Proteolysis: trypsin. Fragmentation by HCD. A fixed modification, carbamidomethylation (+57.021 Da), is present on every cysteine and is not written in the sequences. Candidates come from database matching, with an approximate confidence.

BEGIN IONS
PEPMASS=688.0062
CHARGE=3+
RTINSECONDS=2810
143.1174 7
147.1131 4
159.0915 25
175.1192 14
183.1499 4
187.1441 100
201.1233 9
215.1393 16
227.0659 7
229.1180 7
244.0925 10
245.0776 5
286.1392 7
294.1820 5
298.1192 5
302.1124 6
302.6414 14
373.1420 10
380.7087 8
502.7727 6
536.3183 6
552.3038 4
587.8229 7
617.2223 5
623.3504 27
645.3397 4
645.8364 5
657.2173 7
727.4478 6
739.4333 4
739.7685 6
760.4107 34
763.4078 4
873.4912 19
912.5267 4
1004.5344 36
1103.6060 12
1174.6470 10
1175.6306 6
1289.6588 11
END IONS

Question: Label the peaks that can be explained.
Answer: 175.1192 y1 | 536.3183 y4 | 623.3504 y5 | 760.4107 y6 | 380.7087 y6++ | 873.4912 y7 | 1004.5344 y8 | 502.7727 y8++ | 1103.6060 y9 | 552.3038 y9++ | 1174.6470 y10 | 587.8229 y10++ | 1289.6588 y11 | 645.3397 y11++ | 215.1393 b2 | 187.1441 a2 | 227.0659 int. DE-H2O | 244.0925 int. QD | 245.0776 int. DE | 286.1392 int. DAV | 302.1124 int. WD | 159.0915 Imm-W | 645.8364 y11++ isotope

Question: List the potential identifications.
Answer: TLQDEWDAVMLHSFTLR
Reliability: 99%

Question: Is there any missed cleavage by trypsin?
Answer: None present.

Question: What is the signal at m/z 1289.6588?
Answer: m/z 1289.6588 is assigned as y11, that is, the last 11 residues (DAVMLHSFTLR), charge 1+.

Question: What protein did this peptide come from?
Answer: Pre-mRNA-processing factor 19 (EmuJ_000116200, A0A087VYX4), residues 77 to 93.

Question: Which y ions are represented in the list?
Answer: y1, y4, y5, y6, y7, y8, y9, y10 and y11.